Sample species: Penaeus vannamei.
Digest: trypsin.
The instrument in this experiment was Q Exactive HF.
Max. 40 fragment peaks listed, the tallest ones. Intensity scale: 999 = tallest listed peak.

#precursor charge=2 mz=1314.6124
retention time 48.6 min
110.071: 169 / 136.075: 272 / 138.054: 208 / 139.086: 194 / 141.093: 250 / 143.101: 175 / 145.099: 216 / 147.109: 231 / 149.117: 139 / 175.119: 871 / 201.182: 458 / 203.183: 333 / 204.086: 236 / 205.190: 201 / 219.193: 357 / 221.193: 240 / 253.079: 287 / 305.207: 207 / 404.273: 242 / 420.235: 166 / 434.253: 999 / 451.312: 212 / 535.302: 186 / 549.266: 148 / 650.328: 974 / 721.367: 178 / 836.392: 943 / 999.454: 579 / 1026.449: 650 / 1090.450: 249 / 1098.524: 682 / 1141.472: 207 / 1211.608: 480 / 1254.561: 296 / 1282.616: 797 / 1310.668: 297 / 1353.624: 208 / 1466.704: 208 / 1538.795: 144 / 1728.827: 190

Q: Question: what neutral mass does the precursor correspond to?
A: It is 2627.210 Da, since (m/z − 1.00728) × 2 gives that value.

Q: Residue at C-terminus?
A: R = arginine.

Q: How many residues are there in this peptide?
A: Number of residues: 21.

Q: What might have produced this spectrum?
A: [+304.2054]-ETDADYVLVLDYSGSM[+15.9949]STADR, probability 0.99

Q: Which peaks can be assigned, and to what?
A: 136.075 = immonium Y | 175.119 = y1 | 434.253 = b1 | 535.302 = b2 | 549.266 = y5 | 650.328 = b3 | 721.367 = b4 | 836.392 = b5 | 999.454 = b6 | 1026.449 = y10-CH4SO | 1090.450 = y10 | 1098.524 = b7 | 1141.472 = y11-CH4SO | 1211.608 = b8 | 1254.561 = y12-CH4SO | 1282.616 = prec-CH4SO++ | 1310.668 = b9 | 1353.624 = y13-CH4SO | 1466.704 = y14-CH4SO | 1538.795 = b11

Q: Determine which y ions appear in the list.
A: y1, y5 and y10.